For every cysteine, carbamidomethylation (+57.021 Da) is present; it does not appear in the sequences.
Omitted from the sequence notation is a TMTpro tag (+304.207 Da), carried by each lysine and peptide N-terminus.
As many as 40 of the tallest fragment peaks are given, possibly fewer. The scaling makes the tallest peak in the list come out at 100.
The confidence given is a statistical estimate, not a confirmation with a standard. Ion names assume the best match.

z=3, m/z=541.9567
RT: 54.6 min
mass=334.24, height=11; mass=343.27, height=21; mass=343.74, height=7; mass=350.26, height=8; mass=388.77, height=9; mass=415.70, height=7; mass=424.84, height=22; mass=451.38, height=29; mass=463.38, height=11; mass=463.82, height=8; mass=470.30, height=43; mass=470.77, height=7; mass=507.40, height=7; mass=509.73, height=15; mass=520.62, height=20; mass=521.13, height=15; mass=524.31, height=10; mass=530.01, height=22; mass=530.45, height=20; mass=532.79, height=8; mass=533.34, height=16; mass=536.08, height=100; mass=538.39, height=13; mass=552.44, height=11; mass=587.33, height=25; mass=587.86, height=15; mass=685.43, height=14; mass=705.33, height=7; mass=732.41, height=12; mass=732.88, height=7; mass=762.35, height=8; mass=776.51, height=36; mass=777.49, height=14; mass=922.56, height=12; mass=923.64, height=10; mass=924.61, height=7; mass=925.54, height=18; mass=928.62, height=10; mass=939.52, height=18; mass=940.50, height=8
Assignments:
343.27  y3++
388.77  b5++
415.70  y4-H2O++
424.84  y4++
451.38  y1+
470.30  b6++
536.08  parent-H2O+++
538.39  y2+
587.33  b8++
685.43  y3+
705.33  b4+
776.51  b5+
777.49  b5+ isotope
939.52  b6+
940.50  b6+ isotope
Putative peptide: DVDAAYM(ox)SK
Confidence: 95%
Modifications: oxidation on M7
Calculated monoisotopic mass: 1622.8471 Da
Share of listed intensity explained: 56%
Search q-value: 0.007
Species: Homo sapiens
Neutral mass: 1622.848 Da

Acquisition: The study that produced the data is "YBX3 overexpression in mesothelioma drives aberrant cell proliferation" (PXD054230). The specimen is from Homo sapiens. Sample details: material: cultured cells; extract: OOPS interface (RNA-bound proteins); mixed conditions: mesothelioma patient-derived cell lines 7T, 8T, 13T and healthy primary control cells. The protease here was trypsin. The mass spectrometer used was Orbitrap Fusion Lumos, with CID as the fragmentation method. Low-resolution MS/MS; allow 0.5 m/z on fragment masses.